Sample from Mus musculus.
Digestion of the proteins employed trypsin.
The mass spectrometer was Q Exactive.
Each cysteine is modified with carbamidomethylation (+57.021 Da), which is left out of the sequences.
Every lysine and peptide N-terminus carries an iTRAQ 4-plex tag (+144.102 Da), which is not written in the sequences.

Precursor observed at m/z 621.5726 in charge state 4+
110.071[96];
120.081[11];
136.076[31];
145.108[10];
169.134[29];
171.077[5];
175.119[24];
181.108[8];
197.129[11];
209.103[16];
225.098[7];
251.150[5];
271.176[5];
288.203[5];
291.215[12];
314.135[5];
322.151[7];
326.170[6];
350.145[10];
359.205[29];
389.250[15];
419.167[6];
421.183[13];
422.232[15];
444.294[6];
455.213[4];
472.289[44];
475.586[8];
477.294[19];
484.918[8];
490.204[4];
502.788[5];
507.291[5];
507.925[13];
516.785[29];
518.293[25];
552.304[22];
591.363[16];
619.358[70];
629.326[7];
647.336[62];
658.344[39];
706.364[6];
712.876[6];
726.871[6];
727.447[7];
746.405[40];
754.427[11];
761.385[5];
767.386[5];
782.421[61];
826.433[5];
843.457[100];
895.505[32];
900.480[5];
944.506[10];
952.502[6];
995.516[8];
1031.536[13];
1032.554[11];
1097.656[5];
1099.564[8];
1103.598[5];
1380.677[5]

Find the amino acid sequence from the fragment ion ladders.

Precursor: m/z 621.5726; charge: 4+; neutral mass: 2482.261 Da.

Starting from water plus a proton (19.018), the y series reads from the C-terminus:
y1 175.119: +156.101 = R
y2 288.203: +113.084 = L/I
y3 389.250: +101.047 = T
y4 518.293: +129.043 = E
y5 647.336: +129.043 = E
y6 746.405: +99.069 = V
y7 843.457: +97.052 = P
y8 944.506: +101.049 = T
y9 1031.536: +87.030 = S
y(n) 1380.677: +349.141 = a gap that could be W + Y
Final y -> MH+: 1102.59 = unidentified residues

b ladder as read from the N-terminus, with a proton (1.007) as the base:
b2 359.205: +358.198 = a gap that could be D + V, after taking off the terminal +144.10
b3 472.289: +113.084 = L/I
b4 619.358: +147.069 = F
b5 782.421: +163.063 = Y
b6 895.505: +113.084 = L/I
b7 1032.554: +137.049 = H
b8 1103.598: +71.044 = A

Together the steps give <gap 358.198>LFYLHA<gap 349.141>STPVEETLR, with each open stretch written as its mass. Read L as L or I.

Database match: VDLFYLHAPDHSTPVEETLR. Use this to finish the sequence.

358.198: (+144.10)-VD, 358.197 by calculation
349.141: PDH, 349.139 by calculation
Its calculated mass is 2482.261 Da, and the precursor gives 2482.261.

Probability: 99%
Fragment assignments:
110.071 Imm-H
120.081 Imm-F
136.076 Imm-Y
145.108 intact tag
169.134 int. PV-CO
175.119 y1+
181.108 int. HA-CO
197.129 int. PV
209.103 int. HA
225.098 int. HS
251.150 int. LH
271.176 y2-NH3+
288.203 y2+
326.170 int. PVE
350.145 int. PDH
359.205 b2+
389.250 y3+
421.183 int. HAPD
422.232 y7++
444.294 a3+
455.213 int. PVEE
472.289 b3+
484.918 b11+++
516.785 b7++
518.293 y4+
552.304 b8++
591.363 a4+
619.358 b4+
629.326 y5-H2O+
647.336 y5+
658.344 b10++
726.871 b11++
746.405 y6+
754.427 a5+
761.385 b12-H2O++
782.421 b5+
826.433 y7-NH3+
843.457 y7+
895.505 b6+
944.506 y8+
1031.536 y9+
1032.554 b7+
1103.598 b8+
1380.677 y12+